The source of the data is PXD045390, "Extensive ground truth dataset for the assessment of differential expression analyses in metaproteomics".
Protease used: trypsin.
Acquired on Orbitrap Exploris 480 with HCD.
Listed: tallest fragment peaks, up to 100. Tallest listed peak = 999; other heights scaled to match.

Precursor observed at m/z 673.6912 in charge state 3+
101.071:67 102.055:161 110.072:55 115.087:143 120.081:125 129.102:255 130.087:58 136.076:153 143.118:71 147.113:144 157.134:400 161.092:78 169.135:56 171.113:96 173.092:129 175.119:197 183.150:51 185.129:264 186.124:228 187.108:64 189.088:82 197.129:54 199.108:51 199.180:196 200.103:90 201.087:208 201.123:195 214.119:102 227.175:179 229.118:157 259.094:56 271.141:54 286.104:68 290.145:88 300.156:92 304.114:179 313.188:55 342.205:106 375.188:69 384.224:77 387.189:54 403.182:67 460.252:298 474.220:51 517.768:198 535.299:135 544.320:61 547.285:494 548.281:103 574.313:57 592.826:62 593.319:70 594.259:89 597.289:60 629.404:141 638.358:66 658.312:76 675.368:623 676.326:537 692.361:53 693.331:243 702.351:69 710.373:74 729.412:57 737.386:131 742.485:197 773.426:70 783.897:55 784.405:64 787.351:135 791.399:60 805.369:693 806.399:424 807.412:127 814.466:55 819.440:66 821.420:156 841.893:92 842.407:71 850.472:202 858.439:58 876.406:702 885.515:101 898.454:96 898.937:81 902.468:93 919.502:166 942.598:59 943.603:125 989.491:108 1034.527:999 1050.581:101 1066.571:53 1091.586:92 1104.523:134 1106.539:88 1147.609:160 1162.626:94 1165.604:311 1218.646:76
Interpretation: TSDVAGDGTTTATVLAQAIVK
Probability: 90%
PTMs: none
Chemical formula: C85H147N23O33
Calculated monoisotopic mass: 2018.0532 Da
Bond coverage: 8 of 20
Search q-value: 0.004
Peak identities: 129.102 y(1)-18; 742.485 y(7); 304.114 b(3); 147.113 y(1); 629.404 y(6); 189.088 b(2); 161.092 a(2); 773.426 y(16)^2+; 375.188 a(4); 286.104 b(3)-18; 101.071 Imm-Q; 403.182 b(4); 942.598 y(9); 130.087 y(1)-17; 474.220 b(5)